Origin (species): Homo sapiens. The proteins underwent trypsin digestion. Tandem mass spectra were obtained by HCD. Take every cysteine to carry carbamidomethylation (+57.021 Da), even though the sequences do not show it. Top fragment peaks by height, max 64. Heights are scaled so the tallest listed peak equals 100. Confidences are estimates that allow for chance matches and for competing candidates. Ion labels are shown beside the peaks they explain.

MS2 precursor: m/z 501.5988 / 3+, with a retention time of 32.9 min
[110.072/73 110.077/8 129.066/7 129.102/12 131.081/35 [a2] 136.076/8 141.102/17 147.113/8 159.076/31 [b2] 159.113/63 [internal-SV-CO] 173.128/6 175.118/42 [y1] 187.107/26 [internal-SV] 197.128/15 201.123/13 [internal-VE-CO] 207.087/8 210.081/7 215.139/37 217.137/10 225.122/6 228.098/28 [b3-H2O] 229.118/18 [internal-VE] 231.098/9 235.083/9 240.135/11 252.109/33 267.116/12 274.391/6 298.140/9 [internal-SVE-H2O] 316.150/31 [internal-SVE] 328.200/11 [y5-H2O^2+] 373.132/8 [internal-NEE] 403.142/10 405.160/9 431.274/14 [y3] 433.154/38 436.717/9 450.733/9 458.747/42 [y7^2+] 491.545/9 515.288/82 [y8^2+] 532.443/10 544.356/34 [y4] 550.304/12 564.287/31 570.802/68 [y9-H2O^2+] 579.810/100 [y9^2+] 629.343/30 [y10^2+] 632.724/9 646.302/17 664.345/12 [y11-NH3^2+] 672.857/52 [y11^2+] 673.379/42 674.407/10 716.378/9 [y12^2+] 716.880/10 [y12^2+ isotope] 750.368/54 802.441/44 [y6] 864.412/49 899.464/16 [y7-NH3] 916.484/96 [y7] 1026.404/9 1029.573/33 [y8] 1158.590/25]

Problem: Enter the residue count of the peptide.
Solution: Residues: 13.

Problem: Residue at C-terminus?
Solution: It is arginine (R).

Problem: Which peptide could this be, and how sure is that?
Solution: ASSVEINEEIQKR
How sure: high

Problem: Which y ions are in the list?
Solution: y1, y3, y4, y6, y7, y8, y9, y10, y11 and y12.